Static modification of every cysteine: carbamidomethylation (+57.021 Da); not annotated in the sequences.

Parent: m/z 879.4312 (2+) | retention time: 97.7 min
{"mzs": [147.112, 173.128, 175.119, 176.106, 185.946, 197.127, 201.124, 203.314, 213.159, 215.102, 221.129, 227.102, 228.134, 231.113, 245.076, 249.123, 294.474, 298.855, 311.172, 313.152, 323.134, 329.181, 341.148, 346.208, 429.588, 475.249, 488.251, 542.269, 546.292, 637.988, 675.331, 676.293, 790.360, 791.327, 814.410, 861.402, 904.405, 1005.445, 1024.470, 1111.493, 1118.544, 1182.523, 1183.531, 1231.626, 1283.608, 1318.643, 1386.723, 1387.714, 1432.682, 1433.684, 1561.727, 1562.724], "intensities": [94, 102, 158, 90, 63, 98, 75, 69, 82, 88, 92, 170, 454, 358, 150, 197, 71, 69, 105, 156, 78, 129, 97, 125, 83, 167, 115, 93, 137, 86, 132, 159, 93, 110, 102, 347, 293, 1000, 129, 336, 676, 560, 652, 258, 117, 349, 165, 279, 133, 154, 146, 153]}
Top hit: VPENSLITLDEENER (prob. 99%)
Elemental formula: C73H120N20O30
Precursor error: -0.0 ppm
Bonds covered: 10 of 14
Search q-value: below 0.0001
From protein: Putative lipoprotein LipL45 (Bd1035, Q6MP32)
Position in protein: 94-108
Fragment matches:
* 175.119 = y1
* 197.127 = b2
* 323.134 = int. PEN-18
* 341.148 = int. PEN
* 676.293 = y5
* 791.327 = y6
* 904.405 = y7
* 1005.445 = y8
* 1118.544 = y9
* 1231.626 = y10
* 1318.643 = y11
* 1432.682 = y12
* 1433.684 = y12 iso1
* 1561.727 = y13
* 1562.724 = y13 iso1
Another precursor seems to contribute: FTVQVASYADEAEAQK, charge 2, m/z 878.92; its peaks: y1 147.112, b2 249.123, y3 346.208, y4 475.249, y5 546.292, y6 675.331, y7 790.360, y10 1111.493, y11 1182.523

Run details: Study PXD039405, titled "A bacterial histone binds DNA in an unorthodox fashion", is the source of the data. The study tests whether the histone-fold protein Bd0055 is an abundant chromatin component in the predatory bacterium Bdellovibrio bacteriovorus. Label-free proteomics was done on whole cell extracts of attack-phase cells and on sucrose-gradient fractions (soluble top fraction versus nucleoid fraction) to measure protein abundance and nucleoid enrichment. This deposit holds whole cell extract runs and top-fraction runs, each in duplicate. Recorded for this sample: organism: Bdellovibrio bacteriovorus; material: cells; extract: whole cell extract; method: Q Exactive, HCD, 120 min gradient. Enzyme used for proteolysis: trypsin. How were the ions fragmented? By HCD.